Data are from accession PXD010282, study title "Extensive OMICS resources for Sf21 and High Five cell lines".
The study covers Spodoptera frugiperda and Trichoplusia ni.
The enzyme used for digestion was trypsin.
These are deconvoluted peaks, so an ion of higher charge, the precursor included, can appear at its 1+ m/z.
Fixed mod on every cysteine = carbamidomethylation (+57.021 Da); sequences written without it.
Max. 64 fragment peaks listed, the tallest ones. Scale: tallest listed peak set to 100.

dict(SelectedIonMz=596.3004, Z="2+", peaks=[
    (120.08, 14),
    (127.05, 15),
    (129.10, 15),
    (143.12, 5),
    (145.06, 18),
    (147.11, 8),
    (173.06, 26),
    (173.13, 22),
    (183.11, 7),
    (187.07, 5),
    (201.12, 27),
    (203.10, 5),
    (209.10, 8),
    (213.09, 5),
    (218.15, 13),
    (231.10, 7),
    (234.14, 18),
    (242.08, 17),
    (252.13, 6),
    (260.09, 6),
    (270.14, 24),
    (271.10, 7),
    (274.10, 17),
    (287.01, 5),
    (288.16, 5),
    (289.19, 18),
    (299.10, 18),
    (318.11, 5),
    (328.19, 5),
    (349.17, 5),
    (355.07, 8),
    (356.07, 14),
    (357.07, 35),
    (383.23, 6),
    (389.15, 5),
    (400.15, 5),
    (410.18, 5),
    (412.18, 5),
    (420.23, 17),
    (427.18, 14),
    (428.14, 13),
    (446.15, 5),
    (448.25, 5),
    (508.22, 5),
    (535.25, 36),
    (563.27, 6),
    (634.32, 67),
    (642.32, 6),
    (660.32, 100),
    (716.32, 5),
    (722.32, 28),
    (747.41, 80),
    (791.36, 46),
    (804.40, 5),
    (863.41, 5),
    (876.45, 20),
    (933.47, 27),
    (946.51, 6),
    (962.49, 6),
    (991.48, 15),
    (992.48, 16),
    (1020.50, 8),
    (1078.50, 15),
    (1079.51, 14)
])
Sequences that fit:
* LSSLMPDVDSK: 0.99
Elemental formula: C50H86N12O19S | Precursor mass error: +0.8 ppm | Matched intensity: 36% | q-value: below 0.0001 | Source protein: Centromere protein I-like (LOC113493137, A0A7E5VES4) | Location: 618-628 | Measured neutral mass: 1190.586 Da | Order taken from the database: none
Peak labels:
147.11: y1
234.14: y2
349.17: y3
448.25: y4
563.27: y5
660.32: y6
791.36: y7
991.48: y9
1078.50: y10
201.12: b2
288.16: b3
129.10: y1-H2O
642.32: y6-H2O
183.11: b2-H2O
270.14: b3-H2O
383.23: b4-H2O
173.13: a2
427.18: internal PDVD
992.48: y9 isotope